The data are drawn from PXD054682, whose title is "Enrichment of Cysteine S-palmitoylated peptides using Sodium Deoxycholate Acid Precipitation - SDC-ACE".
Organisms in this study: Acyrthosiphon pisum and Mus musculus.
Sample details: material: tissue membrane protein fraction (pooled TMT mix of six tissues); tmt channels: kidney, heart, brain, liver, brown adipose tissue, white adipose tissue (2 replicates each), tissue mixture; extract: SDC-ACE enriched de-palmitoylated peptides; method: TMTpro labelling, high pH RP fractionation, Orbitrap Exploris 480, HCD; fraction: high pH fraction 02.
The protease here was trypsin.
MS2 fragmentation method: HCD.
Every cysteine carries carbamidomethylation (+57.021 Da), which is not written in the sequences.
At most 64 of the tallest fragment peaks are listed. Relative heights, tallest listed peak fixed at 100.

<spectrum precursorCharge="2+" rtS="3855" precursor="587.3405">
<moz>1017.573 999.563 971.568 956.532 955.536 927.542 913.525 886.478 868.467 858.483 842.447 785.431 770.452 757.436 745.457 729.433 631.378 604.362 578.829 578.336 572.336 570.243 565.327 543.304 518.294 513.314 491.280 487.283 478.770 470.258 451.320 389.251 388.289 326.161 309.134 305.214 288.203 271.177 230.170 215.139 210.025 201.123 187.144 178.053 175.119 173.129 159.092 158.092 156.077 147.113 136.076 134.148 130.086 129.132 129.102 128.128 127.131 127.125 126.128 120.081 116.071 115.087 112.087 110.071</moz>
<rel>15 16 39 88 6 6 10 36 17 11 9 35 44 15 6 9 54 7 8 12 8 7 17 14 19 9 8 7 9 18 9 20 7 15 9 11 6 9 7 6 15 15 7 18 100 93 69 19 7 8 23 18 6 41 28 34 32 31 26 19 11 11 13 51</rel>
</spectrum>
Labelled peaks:
y1 +R: 175.119
y2 +L: 288.203
y3 +T: 389.251
y4 +E: 518.294
y5 +L: 631.378
y7^2 +WR: 487.283
b2 +SL: 201.123
b4 +WR: 543.304
b6 +LE: 785.431
b7 +T: 886.478
b8 +L: 999.563
y1-NH3: 158.092
y2-NH3: 271.177
y6-NH3: 770.452
y7-NH3: 956.532
y7-NH3^2: 478.770
b7-H2O: 868.467
b8-H2O^2: 491.280
a2: 173.129
a6: 757.436
a7: 858.483
a8: 971.568
p-H2O^2: 578.336
p-NH3^2: 578.829
TL-CO internal: 187.144
TL internal: 215.139
Imm-R-NH3: 112.087
Imm-W: 159.092
Leading candidate: SLWRLETLR - 99%
Chemical formula: C53H88N16O14
Precursor error: -0.1 ppm
Intensity explained: 58%
Bond coverage: 6 of 8
Protein: Ryanodine receptor 2 (Ryr2, E9Q401)
Position in protein: 273-281
Organism: Mus musculus
Measured neutral mass: 1172.666 Da
Order taken from the database: S1-L2, W3-R4